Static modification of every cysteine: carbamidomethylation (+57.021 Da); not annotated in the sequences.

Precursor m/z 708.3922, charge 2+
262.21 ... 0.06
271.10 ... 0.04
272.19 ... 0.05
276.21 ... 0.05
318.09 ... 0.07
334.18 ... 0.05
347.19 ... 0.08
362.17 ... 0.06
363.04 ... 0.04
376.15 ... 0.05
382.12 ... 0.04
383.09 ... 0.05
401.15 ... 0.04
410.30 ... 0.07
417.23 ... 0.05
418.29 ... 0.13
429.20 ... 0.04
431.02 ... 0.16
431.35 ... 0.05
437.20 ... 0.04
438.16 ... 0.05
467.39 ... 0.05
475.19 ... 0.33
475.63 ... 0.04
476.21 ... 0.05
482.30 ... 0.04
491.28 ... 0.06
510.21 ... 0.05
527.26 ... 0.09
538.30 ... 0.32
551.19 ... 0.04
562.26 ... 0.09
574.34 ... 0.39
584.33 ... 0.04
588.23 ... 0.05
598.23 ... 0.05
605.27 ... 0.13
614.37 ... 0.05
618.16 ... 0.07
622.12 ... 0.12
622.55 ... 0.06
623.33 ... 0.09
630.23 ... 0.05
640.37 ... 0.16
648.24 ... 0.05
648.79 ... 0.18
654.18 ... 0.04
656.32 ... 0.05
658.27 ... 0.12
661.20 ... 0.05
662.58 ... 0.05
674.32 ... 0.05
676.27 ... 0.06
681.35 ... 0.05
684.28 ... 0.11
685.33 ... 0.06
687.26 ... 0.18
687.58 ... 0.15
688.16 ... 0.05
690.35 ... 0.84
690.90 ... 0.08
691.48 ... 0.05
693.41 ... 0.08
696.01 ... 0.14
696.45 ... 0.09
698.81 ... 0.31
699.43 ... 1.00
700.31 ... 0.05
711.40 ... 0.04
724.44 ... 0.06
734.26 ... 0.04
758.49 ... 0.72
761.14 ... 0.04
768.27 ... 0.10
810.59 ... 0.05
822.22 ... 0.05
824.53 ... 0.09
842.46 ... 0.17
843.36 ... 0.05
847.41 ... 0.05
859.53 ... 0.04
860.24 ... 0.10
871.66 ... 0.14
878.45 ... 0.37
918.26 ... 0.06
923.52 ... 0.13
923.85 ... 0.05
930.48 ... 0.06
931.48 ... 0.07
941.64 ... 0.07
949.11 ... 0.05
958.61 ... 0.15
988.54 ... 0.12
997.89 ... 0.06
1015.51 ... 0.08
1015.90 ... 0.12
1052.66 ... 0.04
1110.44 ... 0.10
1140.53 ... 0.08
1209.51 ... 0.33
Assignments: y2 +TR 276.21 | y3 +A 347.19 | y4 +Q 475.19 | y5 +V 574.34 | y6 +L 687.26 | y7 +A 758.49 | y8 +I 871.66 | y9 +S 958.61 | y10 +G 1015.51 | b3 +IGT 272.19 | b4 +E 401.15 | b7 +GSI 658.27 | b9 +AL 842.46 | b12 +VQA 1140.53 | b6-H2O 527.26 | b7-H2O 640.37 | b8-H2O 711.40 | b9-H2O 824.53 | b10-H2O 923.52 | b11-NH3 1052.66 | precursor-H2O²⁺ 699.43 | b9 iso1 843.36
Putative peptide: IGTEGSIALVQATR
How sure: 0.99
Elemental formula: C60H106N18O21
Precursor mass error: -5.7 ppm
Matched intensity: 37%
Cleavages seen: 10 of 13
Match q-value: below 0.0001
Protein: Hemolysin III (AB1Y20_000183, A0AB34K7S0)
Residues: 149-162
Organism: Prymnesium parvum
Observed mass: 1414.770 Da
Stretches of unproven order: I1-T3, T13-R14

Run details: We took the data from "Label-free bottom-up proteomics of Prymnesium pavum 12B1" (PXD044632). The biological source of the sample is Prymnesium parvum. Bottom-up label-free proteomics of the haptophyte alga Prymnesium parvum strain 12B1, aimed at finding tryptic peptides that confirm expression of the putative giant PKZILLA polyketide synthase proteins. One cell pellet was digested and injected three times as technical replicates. Experimental condition: strain: 12B1; material: lyophilized cell pellet; extract: tryptic peptides (urea/SDS lysate). The enzyme used for digestion was trypsin. Recorded with CID fragmentation (instrument: Orbitrap Fusion). Expect fragment mass errors of up to 0.5 m/z.